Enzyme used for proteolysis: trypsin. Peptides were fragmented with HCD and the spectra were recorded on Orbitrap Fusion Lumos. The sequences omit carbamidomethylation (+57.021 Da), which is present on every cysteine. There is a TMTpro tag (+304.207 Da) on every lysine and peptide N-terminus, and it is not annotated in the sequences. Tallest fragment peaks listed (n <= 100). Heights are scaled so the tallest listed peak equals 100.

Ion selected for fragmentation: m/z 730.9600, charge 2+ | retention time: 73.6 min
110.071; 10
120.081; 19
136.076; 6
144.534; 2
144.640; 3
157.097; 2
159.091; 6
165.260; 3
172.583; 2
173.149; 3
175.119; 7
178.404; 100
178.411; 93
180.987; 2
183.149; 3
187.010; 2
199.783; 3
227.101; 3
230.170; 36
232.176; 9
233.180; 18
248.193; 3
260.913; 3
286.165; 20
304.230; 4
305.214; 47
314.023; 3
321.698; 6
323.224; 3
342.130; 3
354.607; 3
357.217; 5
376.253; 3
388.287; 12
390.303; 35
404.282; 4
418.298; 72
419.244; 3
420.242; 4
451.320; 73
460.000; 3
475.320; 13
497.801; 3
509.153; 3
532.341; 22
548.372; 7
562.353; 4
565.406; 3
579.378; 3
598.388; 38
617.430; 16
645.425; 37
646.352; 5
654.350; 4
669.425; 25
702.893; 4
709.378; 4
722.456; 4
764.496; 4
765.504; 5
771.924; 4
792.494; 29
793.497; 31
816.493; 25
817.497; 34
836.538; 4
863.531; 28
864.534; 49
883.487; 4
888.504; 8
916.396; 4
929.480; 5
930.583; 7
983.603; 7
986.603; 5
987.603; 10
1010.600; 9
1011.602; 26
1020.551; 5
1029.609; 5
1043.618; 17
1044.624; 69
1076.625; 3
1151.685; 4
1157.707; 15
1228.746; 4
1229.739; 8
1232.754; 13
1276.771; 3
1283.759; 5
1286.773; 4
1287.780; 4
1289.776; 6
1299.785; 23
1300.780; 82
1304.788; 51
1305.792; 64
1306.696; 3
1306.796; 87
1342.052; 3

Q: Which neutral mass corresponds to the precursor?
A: Evaluating 2 × (m/z − 1.00728) gives 1459.905 Da.

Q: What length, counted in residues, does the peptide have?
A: The peptide has 8 residues.

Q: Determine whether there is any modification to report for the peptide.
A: Negative.

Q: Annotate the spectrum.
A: 451.320: y1, 418.298: b1, 305.214: whole tag, 598.388: y2, 645.425: b4, 390.303: a1, 792.494: b5, 863.531: b6, 669.425: y3, 816.493: y4, 532.341: b3, 120.081: imm. F, 1043.618: y7, 617.430: a4, 475.320: b2, 1010.600: b7, 986.603: y6, 764.496: a5

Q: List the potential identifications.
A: IGGIFAFK, high

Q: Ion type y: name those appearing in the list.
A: y1, y2, y3, y4, y6 and y7.